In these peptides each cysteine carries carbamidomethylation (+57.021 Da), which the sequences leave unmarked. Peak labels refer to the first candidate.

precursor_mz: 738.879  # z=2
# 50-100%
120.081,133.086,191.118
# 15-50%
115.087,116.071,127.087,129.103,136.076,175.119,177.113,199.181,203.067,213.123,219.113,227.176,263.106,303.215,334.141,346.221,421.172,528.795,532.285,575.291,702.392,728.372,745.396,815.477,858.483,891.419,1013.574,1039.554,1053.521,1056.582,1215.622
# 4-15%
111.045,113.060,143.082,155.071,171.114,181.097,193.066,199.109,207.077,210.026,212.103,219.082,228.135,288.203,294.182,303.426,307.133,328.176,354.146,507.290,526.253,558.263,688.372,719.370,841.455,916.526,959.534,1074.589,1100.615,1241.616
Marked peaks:
120.081  Imm-F
171.114  int. LG
175.119  y1
181.097  int. PT-H2O
191.118  a2
199.109  int. PT
203.067  int. DS
219.113  b2
228.135  int. GLG
334.141  b3
346.221  y2
421.172  b4
528.795  y10^2
558.263  y5-NH3
575.291  y5
688.372  y6
728.372  y7-NH3
745.396  y7
841.455  y8-NH3
858.483  y8
959.534  y9
1039.554  y10-NH3
1056.582  y10
1241.616  y12-NH3
Candidates, best first:
  AFDSPTLGLGGDK[Carbamyl]R: 0.85
Molecular formula: C63H101N19O22 | Theoretical neutral mass: 1475.7369 Da | Matched intensity: 45% | Backbone bonds with an ion: 10 of 13 | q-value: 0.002 | Protein match: Putative Vitamin B12 transporter BtuB (NITINOP_2550, A0A0S4L0I7) | Location: 565-578 | Organism: Candidatus Nitrospira | Precursor neutral mass: 1475.743 Da

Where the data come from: The biological source of the sample is Candidatus Nitrospira inopinata. Enzyme: trypsin. The fragmentation method was HCD, and the measurements were made on Q Exactive HF.